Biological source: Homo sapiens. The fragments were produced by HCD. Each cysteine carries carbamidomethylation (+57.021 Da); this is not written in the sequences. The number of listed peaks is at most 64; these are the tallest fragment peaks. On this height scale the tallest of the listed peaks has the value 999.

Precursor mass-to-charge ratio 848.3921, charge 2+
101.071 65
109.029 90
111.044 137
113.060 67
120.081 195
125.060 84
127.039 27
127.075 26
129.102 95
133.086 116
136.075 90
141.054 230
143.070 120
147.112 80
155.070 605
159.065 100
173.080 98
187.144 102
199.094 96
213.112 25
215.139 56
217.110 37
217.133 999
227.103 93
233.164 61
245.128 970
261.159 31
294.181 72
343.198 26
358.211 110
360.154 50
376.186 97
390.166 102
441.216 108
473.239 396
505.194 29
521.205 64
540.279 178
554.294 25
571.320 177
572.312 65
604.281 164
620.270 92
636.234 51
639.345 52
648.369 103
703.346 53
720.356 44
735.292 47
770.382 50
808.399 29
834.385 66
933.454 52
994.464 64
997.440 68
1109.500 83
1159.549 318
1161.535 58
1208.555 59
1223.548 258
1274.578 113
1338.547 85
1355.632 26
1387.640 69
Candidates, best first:
1. PFIDPEYMVYM[+15.9949]FK [firm]
Cleavages seen: 10 of 12
Observed mass: 1694.770 Da
Order taken from the database: P1-F2, P5-E6
Fragment matches:
imm(F)	120.081
y1-H2O+	129.102
imm(Y)	136.075
y1+	147.112
a2+	217.133
int. PE	227.103
int. FI-CO	233.164
b2+	245.128
int. FI	261.159
y2+	294.181
b3+	358.211
int. FID	376.186
int. PEY	390.166
y3+	441.216
b4+	473.239
int. DPEY	505.194
int. PEYM	521.205
y4-CH4SO+	540.279
y4+	604.281
int. PEYMV	620.270
y5-CH4SO+	639.345
y5+	703.346
y6+	834.385
y7-CH4SO+	933.454
y7+	997.440
y9-CH4SO+	1159.549
y9+	1223.548
y10-CH4SO+	1274.578